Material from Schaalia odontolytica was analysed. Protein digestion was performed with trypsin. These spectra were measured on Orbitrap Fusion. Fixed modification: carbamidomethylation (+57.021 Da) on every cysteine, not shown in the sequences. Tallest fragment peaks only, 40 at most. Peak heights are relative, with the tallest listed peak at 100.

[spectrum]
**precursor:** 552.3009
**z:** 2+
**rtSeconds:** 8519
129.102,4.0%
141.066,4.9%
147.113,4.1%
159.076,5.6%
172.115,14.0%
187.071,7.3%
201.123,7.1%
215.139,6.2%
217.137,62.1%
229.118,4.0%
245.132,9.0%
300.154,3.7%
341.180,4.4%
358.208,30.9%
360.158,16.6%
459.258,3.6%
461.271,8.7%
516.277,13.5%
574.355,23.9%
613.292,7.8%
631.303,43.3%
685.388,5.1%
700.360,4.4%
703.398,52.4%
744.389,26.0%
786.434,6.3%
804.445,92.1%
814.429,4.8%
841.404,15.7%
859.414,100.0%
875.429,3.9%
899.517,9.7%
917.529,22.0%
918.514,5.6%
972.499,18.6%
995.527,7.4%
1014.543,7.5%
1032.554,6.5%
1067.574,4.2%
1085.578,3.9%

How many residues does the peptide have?
Its length is 10 residues.

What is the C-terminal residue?
K, that is, lysine.

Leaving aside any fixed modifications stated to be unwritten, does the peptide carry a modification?
None.

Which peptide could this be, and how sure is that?
ADLTELNTVK
Reliability: very strong
Close rivals: none

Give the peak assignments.
129.102 is y1-H2O | 147.113 is y1 | 159.076 is a2 | 187.071 is b2 | 300.154 is b3 | 461.271 is y4 | 574.355 is y5 | 685.388 is y6-H2O | 703.398 is y6 | 786.434 is y7-H2O | 804.445 is y7 | 899.517 is y8-H2O | 917.529 is y8 | 1014.543 is y9-H2O | 1032.554 is y9

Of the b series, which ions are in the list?
b2 and b3.

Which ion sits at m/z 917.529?
The peak at m/z 917.529 belongs to y8, i.e. the last 8 residues (LTELNTVK), charge 1+.